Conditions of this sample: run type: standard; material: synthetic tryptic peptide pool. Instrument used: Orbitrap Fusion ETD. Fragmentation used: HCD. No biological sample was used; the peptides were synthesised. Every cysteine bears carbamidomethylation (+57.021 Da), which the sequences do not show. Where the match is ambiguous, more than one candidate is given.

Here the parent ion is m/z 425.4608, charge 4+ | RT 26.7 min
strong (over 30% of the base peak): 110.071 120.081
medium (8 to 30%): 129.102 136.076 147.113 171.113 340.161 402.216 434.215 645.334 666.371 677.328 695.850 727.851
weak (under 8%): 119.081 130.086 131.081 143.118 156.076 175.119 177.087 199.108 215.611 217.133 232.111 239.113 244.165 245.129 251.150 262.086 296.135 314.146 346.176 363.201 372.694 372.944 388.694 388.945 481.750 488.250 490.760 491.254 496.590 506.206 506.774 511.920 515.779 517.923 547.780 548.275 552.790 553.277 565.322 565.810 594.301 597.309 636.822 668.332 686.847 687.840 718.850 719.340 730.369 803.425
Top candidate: FPTCVNLHM(ox)RIHTG
Est. probability: 99%
Other candidates: -
PTMs: oxidation on M9; Calculated monoisotopic mass: 1697.8130 Da; Error: +0.6 ppm; Backbone bonds with an ion: 10 of 13; Observed mass: 1697.814 Da; Peptide ends: one end was not made by the enzyme; Order taken from the database: M9-I11, T13-G14
Peak identities:
177.087 y2
314.146 y3
730.369 y6
434.215 y7++
490.760 y8++
547.780 y9++
597.309 y10++
677.328 y11++
727.851 y12++
517.923 y13+++
388.694 y13++++
245.129 b2
346.176 b3
506.206 b4
296.135 y3-H2O
565.322 y5-H2O
666.371 y6-CH4SO
803.425 y7-CH4SO
402.216 y7-CH4SO++
481.750 y8-H2O++
515.779 y9-CH4SO++
645.334 y11-CH4SO++
668.332 y11-H2O++
695.850 y12-CH4SO++
718.850 y12-H2O++
217.133 a2
171.113 int(PT-CO)
199.108 int(PT)
239.113 int(HT)
251.150 int(LH)
262.086 int(TC)
110.071 imm(H)
120.081 imm(F)
388.945 y13++++ M+1
491.254 y8++ M+1
548.275 y9++ M+1
719.340 y12-H2O++ M+1